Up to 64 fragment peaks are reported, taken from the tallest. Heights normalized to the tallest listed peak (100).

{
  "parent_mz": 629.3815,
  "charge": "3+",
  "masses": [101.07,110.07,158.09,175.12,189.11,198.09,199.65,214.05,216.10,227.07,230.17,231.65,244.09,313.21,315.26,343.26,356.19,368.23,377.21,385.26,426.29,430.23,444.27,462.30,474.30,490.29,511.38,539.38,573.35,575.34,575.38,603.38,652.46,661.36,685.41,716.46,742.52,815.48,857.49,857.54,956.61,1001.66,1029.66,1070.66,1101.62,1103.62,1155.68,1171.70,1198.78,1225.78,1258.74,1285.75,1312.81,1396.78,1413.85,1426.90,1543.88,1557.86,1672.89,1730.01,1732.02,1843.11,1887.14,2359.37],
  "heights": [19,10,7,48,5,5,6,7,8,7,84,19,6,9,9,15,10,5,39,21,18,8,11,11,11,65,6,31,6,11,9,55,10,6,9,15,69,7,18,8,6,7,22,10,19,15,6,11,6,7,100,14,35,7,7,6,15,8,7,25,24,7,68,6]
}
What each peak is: 175.12 y1, 661.36 y6, 857.49 y8, 1543.88 y12, 343.26 b1, 474.30 b2, 575.34 b3, 1029.66 b5, 1225.78 b7, 1312.81 b8, 158.09 y1-17, 315.26 a1, 1001.66 a5, 230.17 tag ion
Proposed peptide: (tmt)-LMTPK(tmt)PVSIATNR
Conf.: 0.99
PTMs: a TMT 6/10/11-plex tag on the N-terminus and a TMT 6/10/11-plex tag on K5; Chemical formula: C78[13C]8H150N20[15N]2O22S; Theoretical neutral mass: 1885.1225 Da; Error: +0.1 ppm; Explained intensity: 25%; Cleavages seen: 7 of 12; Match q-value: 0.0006; Precursor neutral mass: 1885.123 Da; Order taken from the database: P4-K5, P6-V7, I9-N12

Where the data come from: The origin of the sample is Homo sapiens. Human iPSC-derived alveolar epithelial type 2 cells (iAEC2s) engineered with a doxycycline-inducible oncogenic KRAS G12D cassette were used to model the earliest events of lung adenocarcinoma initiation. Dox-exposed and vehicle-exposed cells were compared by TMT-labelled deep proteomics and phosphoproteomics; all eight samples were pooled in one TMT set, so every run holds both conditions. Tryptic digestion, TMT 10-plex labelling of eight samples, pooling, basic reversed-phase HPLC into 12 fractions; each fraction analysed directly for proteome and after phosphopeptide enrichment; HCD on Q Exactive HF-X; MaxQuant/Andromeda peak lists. Experimental condition: strain: iPSC line with NKX2-1 GFP and SFTPC tdTomato reporters; material: iPSC-derived alveolar epithelial type 2 cells; genotype: doxycycline-inducible KRAS G12D in AAVS1; extract: whole proteome; tmt mix: doxycycline vs vehicle. The digestion used trypsin. Instrument: Q Exactive HF-X. The software merged each recognised isotope cluster into one peak at charge 1.